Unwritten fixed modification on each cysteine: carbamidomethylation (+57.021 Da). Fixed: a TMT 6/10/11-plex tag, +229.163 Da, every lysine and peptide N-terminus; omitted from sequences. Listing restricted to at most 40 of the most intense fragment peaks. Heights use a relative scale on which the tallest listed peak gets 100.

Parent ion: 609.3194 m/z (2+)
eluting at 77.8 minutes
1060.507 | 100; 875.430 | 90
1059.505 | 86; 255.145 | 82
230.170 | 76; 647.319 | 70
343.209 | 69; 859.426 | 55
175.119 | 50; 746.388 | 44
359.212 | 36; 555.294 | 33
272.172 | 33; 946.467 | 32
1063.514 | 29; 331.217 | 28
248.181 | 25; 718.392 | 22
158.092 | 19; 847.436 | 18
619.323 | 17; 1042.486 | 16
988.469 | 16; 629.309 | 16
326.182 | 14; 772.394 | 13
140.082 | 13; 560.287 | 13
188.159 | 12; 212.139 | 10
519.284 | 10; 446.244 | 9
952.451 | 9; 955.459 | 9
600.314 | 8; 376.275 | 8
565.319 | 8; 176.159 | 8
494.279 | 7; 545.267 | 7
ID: ESGGSVEAPR, 0.99
Molecular formula: C47[13C]4H85N14[15N]O19; Calculated mass: 1216.6251 Da; Precursor mass error: -0.7 ppm; Share of listed intensity explained: 67%; Cleavages seen: 8 of 9; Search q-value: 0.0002; Protein match: Rab effector Noc2 (RPH3AL, Q9UNE2); Protein positions: 241-250; Neutral mass: 1216.624 Da
Peak identities: 158.092 y1-NH3, 175.119 y1, 230.170 cleaved tag, 255.145 y2-NH3, 272.172 y2, 326.182 y3-NH3, 331.217 a1, 343.209 y3, 359.212 b1, 446.244 b2, 560.287 b4, 600.314 parent-H2O^2, 619.323 a5, 629.309 b5-H2O, 647.319 b5, 718.392 a6, 746.388 b6, 772.394 y8, 847.436 a7, 859.426 y9, 875.430 b7, 946.467 b8

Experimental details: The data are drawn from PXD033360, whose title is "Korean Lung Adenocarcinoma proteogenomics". The sample was obtained from Homo sapiens. Experimental condition: material: lung tissue; clinical group: never-smoker lung adenocarcinoma without EGFR or ALK alteration; extract: tryptic peptides, high-pH reversed-phase fraction, global proteome; fraction: 1. Cleavage enzyme: trypsin. Note that the data were acquired on Q Exactive with HCD fragmentation.